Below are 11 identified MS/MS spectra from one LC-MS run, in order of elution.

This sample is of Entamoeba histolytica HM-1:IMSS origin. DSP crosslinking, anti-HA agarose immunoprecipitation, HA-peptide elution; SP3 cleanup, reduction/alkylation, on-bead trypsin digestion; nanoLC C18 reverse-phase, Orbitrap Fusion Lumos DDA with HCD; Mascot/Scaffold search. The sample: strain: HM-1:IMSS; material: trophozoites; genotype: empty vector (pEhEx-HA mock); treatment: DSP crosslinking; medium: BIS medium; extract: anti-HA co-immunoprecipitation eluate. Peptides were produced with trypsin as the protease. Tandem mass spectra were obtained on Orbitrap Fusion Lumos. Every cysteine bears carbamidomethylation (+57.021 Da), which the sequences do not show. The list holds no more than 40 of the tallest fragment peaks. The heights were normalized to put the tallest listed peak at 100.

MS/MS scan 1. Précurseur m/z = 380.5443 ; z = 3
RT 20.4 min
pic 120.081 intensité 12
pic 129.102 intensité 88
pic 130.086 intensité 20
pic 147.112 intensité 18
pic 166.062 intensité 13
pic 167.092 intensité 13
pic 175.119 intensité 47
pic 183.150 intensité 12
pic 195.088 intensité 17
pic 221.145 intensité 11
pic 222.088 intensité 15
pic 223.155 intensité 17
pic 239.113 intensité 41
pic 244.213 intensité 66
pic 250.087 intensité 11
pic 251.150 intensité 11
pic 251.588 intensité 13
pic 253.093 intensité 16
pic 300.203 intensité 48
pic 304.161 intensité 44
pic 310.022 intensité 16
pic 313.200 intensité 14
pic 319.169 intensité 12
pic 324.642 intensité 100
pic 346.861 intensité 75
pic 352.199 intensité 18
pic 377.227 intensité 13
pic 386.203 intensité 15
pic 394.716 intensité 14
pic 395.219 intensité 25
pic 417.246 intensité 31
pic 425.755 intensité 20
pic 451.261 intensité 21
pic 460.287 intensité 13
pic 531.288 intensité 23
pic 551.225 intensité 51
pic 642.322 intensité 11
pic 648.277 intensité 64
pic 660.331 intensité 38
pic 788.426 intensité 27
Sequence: THIKENIER 0.99
Formula: C48H82N16O16
Mass error: +1.4 ppm
From protein: Type A flavoprotein, putative (EHI_096710, B1N2F9)
Residues: 241-249
Assignments:
- y1, 175.12
- y2, 304.16
- y3, 417.25
- y4, 531.29
- y5, 660.33
- y6, 788.43
- y6^2+, 394.72
- y7^2+, 451.26
- y8^3+, 346.86
- b2, 239.11
- b3, 352.20
- y5-H2O, 642.32
- y6-NH3^2+, 386.20

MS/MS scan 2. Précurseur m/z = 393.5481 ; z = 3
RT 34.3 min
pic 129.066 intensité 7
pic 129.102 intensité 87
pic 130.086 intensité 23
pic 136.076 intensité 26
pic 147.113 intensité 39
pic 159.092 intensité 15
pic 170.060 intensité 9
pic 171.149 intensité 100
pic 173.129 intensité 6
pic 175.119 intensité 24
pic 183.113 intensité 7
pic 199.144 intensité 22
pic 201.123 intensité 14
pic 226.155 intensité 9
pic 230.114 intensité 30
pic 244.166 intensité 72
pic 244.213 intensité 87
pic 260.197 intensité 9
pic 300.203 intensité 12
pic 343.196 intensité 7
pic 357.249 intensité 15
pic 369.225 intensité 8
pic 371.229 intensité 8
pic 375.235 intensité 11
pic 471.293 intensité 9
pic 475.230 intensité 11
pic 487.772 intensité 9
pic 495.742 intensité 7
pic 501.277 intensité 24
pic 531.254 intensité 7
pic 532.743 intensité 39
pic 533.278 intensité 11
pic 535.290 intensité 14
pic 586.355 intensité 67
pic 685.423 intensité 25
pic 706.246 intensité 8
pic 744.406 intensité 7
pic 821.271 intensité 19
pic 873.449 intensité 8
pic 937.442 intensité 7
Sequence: IKECIM[Oxidation]QLK 0.90
Formula: C50H91N13O15S2
Mass error: +2.2 ppm
Assignments:
- y1, 147.11
- y2, 260.20
- y4, 535.29
- y7, 937.44
- y8^2+, 533.28
- b3, 371.23
- b4, 531.25
- y1-H2O, 129.10
- y1-NH3, 130.09
- y4-CH4SO, 471.29
- y6-CH4SO, 744.41
- y7-CH4SO, 873.45
- y8-CH4SO^2+, 501.28

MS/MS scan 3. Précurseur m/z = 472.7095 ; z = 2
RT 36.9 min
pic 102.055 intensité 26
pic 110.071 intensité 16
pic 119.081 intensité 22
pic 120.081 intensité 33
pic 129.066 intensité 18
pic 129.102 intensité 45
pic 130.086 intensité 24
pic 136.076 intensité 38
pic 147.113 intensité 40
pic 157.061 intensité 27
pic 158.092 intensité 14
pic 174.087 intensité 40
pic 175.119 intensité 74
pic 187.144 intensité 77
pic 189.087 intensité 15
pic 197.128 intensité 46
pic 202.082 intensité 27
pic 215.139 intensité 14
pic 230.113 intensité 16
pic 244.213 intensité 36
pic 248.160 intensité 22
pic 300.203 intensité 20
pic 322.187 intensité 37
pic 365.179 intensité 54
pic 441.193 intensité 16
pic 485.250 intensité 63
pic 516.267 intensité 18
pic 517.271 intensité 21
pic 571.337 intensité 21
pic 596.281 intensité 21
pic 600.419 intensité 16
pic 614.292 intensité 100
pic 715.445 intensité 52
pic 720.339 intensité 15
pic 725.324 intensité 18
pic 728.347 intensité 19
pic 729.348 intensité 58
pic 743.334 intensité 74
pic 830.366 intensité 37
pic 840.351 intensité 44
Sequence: NSEEYFR 0.99
Formula: C41H57N11O15
Mass error: +0.9 ppm
Assignments:
- y1, 175.12
- y2, 322.19
- y3, 485.25
- y4, 614.29
- y5, 743.33
- y6, 830.37
- b2, 202.08
- y1-NH3, 158.09
- y4-H2O, 596.28
- y5-H2O, 725.32
- a2, 174.09
- Imm-E, 102.06
- Imm-F, 120.08
- Imm-Y, 136.08

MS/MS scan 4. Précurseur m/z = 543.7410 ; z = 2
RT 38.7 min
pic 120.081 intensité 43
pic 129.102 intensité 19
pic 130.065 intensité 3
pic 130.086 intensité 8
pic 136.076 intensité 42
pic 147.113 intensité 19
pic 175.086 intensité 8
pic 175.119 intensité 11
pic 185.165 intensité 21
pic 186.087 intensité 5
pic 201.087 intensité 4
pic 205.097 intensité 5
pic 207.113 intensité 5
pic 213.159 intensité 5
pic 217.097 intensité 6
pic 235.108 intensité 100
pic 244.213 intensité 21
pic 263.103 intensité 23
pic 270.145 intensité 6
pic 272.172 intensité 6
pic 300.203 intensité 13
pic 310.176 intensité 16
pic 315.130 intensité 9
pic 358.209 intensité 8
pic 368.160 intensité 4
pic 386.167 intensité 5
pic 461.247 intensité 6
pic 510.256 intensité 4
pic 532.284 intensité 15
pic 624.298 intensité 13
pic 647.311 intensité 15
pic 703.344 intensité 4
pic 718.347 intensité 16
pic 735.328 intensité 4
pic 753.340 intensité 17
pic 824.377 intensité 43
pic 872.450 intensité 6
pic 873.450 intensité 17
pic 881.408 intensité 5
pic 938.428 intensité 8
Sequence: DFAENAEYK 0.99
Formula: C48H67N11O18
Mass error: +0.8 ppm
From protein: Signal recognition particle subunit SRP54 (SRP54, O15821)
Residues: 309-317
Assignments:
- y1, 147.11
- y2, 310.18
- y4, 510.26
- y5, 624.30
- y6, 753.34
- y7, 824.38
- b2, 263.10
- y1-H2O, 129.10
- y1-NH3, 130.09
- y6-H2O, 735.33
- a2, 235.11
- internal-NA, 186.09
- internal-AE, 201.09
- internal-AEN, 315.13
- internal-AENA, 386.17
- Imm-F, 120.08
- Imm-Y, 136.08

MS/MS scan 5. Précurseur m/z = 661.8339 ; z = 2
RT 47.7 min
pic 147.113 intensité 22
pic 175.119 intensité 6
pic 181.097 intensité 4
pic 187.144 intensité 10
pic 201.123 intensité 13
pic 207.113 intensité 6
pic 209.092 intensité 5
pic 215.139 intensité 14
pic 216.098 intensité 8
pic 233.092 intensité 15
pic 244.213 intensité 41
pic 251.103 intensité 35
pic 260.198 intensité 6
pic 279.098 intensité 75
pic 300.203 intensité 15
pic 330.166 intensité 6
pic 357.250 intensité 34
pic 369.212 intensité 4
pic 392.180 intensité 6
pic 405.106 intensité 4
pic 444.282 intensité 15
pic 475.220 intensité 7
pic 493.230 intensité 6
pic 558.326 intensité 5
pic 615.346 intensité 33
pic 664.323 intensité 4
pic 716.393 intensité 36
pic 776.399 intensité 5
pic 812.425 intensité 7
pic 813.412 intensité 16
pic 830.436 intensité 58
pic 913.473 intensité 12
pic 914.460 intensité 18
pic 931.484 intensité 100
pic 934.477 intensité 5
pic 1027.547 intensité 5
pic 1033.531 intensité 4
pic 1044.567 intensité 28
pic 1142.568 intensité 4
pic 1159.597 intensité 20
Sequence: YDITNTGNSPLK 0.99
Formula: C57H91N15O21
Mass error: +1.4 ppm
From protein: GH15-like domain-containing protein (EHI_044370, C4M784)
Residues: 130-141
Assignments:
- y1, 147.11
- y2, 260.20
- y3, 357.25
- y4, 444.28
- y5, 558.33
- y6, 615.35
- y7, 716.39
- y8, 830.44
- y9, 931.48
- y10, 1044.57
- y11, 1159.60
- b2, 279.10
- b3, 392.18
- b4, 493.23
- y8-H2O, 812.43
- y8-NH3, 813.41
- y9-H2O, 913.47
- y9-NH3, 914.46
- y10-NH3, 1027.55
- y11-NH3, 1142.57
- b4-H2O, 475.22
- a2, 251.10
- internal-IT-CO, 187.14
- internal-IT, 215.14
- internal-TN, 216.10
- internal-DIT, 330.17

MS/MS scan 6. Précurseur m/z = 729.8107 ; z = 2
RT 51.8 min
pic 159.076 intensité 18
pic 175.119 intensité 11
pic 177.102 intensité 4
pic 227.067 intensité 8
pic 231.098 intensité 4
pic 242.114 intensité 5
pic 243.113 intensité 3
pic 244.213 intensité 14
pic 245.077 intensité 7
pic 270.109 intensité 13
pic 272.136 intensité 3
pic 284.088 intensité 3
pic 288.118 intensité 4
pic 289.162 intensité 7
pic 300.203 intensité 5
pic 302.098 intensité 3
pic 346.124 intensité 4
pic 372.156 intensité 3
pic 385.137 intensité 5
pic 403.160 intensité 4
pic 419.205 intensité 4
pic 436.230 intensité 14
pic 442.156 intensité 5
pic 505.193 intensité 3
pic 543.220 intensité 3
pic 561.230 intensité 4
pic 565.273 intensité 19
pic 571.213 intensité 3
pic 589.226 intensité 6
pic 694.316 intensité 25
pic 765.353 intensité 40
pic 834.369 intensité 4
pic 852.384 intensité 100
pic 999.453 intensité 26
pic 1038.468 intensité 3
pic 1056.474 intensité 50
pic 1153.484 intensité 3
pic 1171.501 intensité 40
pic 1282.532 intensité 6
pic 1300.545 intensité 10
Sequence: GTEDGFSAEEFNR 0.99
Formula: C61H87N17O25
Mass error: +0.6 ppm
From protein: TLDc domain-containing protein (EHI_134660, C4M015)
Residues: 218-230
Assignments:
- y1, 175.12
- y2, 289.16
- y3, 436.23
- y4, 565.27
- y5, 694.32
- y6, 765.35
- y7, 852.38
- y8, 999.45
- y9, 1056.47
- y10, 1171.50
- y11, 1300.55
- b2, 159.08
- b3, 288.12
- y2-NH3, 272.14
- y3-NH3, 419.21
- y7-H2O, 834.37
- y9-H2O, 1038.47
- y10-H2O, 1153.48
- y11-H2O, 1282.53
- b3-H2O, 270.11
- b4-H2O, 385.14
- b5-H2O, 442.16
- b6-H2O, 589.23
- internal-ED-H2O, 227.07
- internal-TE, 231.10
- internal-ED, 245.08
- internal-EDG-H2O, 284.09
- internal-EDG, 302.10
- internal-TED, 346.12

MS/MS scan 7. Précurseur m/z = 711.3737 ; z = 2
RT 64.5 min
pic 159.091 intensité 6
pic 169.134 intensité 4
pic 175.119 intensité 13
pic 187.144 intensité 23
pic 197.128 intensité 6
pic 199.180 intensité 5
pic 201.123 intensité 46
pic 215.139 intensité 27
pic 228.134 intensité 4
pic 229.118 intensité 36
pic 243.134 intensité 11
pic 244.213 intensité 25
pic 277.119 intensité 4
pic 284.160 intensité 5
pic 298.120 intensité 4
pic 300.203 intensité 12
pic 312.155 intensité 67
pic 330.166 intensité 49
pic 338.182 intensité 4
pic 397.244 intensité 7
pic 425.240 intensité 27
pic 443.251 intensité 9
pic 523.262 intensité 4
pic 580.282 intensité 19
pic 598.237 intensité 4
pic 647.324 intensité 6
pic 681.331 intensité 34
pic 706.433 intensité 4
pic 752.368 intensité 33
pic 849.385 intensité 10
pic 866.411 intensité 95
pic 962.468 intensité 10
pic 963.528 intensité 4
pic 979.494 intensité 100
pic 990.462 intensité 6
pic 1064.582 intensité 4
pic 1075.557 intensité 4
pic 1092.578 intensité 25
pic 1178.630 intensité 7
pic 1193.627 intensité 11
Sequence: DLTILNATGNAYR 0.99
Formula: C61H100N18O21
Mass error: +1.3 ppm
From protein: I/LWEQ domain protein (EHI_003930, C4M9B6)
Residues: 644-656
Assignments:
- y1, 175.12
- y2, 338.18
- y4, 523.26
- y5, 580.28
- y6, 681.33
- y7, 752.37
- y8, 866.41
- y9, 979.49
- y10, 1092.58
- y11, 1193.63
- b2, 229.12
- b3, 330.17
- b4, 443.25
- y8-NH3, 849.39
- y9-NH3, 962.47
- y10-NH3, 1075.56
- b3-H2O, 312.16
- b4-H2O, 425.24
- a2, 201.12
- internal-LT-CO, 187.14
- internal-LT-H2O, 197.13
- internal-LT, 215.14
- internal-LN, 228.13

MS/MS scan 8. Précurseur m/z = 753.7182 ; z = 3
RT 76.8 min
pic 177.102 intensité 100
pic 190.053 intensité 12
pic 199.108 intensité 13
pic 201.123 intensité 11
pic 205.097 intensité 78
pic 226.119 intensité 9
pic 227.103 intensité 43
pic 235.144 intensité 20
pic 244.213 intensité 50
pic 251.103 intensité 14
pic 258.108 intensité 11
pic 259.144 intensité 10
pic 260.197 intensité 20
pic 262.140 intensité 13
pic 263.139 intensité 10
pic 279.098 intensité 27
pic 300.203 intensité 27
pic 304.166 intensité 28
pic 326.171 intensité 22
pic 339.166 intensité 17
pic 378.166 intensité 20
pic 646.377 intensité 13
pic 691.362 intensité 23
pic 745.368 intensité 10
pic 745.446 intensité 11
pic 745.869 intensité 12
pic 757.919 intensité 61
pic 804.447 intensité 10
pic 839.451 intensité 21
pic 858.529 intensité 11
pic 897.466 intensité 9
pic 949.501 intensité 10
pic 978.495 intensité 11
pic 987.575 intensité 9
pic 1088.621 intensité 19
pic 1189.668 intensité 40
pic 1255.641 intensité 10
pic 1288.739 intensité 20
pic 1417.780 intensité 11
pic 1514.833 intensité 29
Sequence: GFVYDYPEVTTELVKEEIK 0.99
Formula: C105H159N21O34
Mass error: -1.4 ppm
From protein: NAD-dependent epimerase/dehydratase domain-containing protein (EHI_098800, C4M882)
Residues: 335-353
Assignments:
- y2, 260.20
- y5, 646.38
- y6, 745.45
- y7, 858.53
- y8, 987.58
- y9, 1088.62
- y10, 1189.67
- y11, 1288.74
- y12, 1417.78
- y13, 1514.83
- y13^2+, 757.92
- y14^2+, 839.45
- y16^2+, 978.50
- b2, 205.10
- b3, 304.17
- a2, 177.10
- internal-PE-CO, 199.11
- internal-VT, 201.12
- internal-PE, 227.10
- internal-VY-CO, 235.14
- internal-YD-CO, 251.10
- internal-VY, 263.14
- internal-YD, 279.10
- internal-PEV, 326.17
- internal-VYD, 378.17

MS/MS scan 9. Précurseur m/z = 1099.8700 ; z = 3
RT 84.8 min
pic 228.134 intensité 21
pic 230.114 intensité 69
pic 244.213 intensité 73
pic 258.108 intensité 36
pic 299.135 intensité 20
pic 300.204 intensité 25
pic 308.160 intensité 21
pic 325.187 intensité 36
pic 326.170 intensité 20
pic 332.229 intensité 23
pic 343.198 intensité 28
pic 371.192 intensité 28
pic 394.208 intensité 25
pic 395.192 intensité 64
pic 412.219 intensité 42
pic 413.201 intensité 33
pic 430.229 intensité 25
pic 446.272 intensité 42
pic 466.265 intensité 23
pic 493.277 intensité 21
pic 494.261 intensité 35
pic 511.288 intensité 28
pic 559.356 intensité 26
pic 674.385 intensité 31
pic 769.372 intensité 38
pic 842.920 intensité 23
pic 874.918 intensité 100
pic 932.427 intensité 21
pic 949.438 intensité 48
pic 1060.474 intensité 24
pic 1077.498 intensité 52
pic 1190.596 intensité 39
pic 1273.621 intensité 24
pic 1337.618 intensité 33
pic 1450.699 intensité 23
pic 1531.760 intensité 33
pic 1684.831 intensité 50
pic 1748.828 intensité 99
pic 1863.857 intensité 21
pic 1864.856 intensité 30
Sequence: QTLSVQELTSSLFDPNSLM[Oxidation]IQCDDINKGK 0.99
Formula: C139H229N37O51S2
Mass error: -0.7 ppm
Assignments:
- y3, 332.23
- y4, 446.27
- y5, 559.36
- y6, 674.39
- y8, 949.44
- y9, 1077.50
- y11, 1337.62
- y12, 1450.70
- y13^2+, 769.37
- y15, 1748.83
- y15^2+, 874.92
- y16, 1863.86
- y16^2+, 932.43
- b2, 230.11
- b3, 343.20
- b4, 430.23
- y9-NH3, 1060.47
- y11-CH4SO, 1273.62
- y15-CH4SO, 1684.83
- y15-CH4SO^2+, 842.92
- b3-H2O, 325.19
- b3-NH3, 326.17
- b4-H2O, 412.22
- b4-NH3, 413.20
- b5-H2O, 511.29
- b14-H2O, 1531.76
- internal-VQ, 228.13
- internal-QE, 258.11
- internal-PNS, 299.14
- internal-QEL, 371.19
- y16 M+1, 1864.86

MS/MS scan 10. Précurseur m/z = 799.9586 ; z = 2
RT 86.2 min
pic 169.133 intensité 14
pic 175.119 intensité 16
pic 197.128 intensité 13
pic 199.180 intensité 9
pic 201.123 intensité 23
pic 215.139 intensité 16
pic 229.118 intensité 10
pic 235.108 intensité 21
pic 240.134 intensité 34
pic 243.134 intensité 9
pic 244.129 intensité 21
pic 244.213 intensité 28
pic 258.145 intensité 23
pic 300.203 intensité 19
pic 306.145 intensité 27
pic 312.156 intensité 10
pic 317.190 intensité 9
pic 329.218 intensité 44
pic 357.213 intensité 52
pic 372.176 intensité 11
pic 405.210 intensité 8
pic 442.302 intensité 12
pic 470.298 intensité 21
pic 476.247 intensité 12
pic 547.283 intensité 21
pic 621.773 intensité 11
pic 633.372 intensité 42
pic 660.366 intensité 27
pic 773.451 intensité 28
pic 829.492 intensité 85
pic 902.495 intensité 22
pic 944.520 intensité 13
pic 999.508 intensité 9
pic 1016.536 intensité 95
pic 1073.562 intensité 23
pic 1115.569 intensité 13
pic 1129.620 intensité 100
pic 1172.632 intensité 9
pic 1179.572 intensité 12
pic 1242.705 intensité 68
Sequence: LSGVIINEILAATER 0.99
Formula: C70H123N19O23
Mass error: -0.8 ppm
From protein: Exportin-T (EHI_029040, C4M4W8)
Residues: 287-301
Assignments:
- y1, 175.12
- y3, 405.21
- y4, 476.25
- y5, 547.28
- y6, 660.37
- y7, 773.45
- y8, 902.50
- y9, 1016.54
- y10, 1129.62
- y11, 1242.71
- b2, 201.12
- b3, 258.15
- b4, 357.21
- b5, 470.30
- y9-NH3, 999.51
- b3-H2O, 240.13
- a4, 329.22
- a5, 442.30
- internal-EI-CO, 215.14
- internal-EI, 243.13
- internal-SGV, 244.13

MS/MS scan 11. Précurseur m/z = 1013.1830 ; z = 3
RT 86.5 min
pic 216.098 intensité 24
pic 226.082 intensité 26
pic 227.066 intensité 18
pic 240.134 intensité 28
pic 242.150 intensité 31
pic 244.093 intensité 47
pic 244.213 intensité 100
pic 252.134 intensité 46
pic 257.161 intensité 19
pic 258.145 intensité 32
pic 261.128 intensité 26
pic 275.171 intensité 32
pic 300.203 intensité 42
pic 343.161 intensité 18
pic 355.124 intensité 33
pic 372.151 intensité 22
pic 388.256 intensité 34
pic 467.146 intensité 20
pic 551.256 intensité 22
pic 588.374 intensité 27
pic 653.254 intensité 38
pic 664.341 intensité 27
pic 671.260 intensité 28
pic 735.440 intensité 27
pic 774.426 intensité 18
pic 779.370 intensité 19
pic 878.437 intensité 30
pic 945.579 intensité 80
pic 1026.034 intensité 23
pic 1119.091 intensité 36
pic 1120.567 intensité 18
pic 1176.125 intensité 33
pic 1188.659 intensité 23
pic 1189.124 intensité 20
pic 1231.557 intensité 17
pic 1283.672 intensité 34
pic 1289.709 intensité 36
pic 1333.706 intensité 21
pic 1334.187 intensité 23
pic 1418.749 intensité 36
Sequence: QDQTNTLSVFDIEKETNEPIFSLLQK 0.90
Formula: C134H213N33O47
Mass error: -0.7 ppm
From protein: Eukaryotic translation initiation factor 2A (EHI_200070, C4M7M0)
Residues: 109-134
Assignments:
- y2, 275.17
- y3, 388.26
- y5, 588.37
- y6, 735.44
- y8, 945.58
- y10, 1188.66
- y11, 1289.71
- y12, 1418.75
- y17^2+, 1026.03
- y19^2+, 1119.09
- y23^2+, 1333.71
- b2, 244.09
- b3, 372.15
- y2-H2O, 257.16
- y2-NH3, 258.15
- b2-H2O, 226.08
- b2-NH3, 227.07
- b3-NH3, 355.12
- b6-NH3, 671.26
- b11-H2O, 1231.56
- a2, 216.10
- internal-LQ, 242.15